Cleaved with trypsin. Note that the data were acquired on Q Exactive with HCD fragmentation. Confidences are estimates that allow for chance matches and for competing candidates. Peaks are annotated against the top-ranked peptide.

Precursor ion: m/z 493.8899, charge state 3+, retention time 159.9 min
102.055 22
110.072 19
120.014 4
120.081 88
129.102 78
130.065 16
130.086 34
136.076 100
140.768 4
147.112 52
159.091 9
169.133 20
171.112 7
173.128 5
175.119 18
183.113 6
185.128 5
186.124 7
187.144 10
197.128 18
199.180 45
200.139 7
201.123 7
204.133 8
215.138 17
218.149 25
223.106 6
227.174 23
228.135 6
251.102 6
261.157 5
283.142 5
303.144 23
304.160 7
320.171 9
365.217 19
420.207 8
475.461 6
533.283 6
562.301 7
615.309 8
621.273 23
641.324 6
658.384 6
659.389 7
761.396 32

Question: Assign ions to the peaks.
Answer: immonium E 102.055, immonium F 120.081, y1-H2O 129.102, y1-NH3 130.086, immonium Y 136.076, y1 147.112, immonium W 159.091, y3++ 183.113, y2-H2O 200.139, y2-NH3 201.123, y2 218.149, internal-SY-CO 223.106, internal-SY 251.102, b2-NH3 303.144, b2 320.171, y3 365.217, y5 615.309, b4 621.273

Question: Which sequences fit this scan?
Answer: YRWDEDSYFAK (prob. 0.99)

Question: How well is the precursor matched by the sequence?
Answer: From the calculated m/z, 493.8895, an error of +0.8 ppm follows.

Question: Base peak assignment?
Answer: Ion immonium Y is the peak at m/z 136.076: the immonium ion of tyrosine.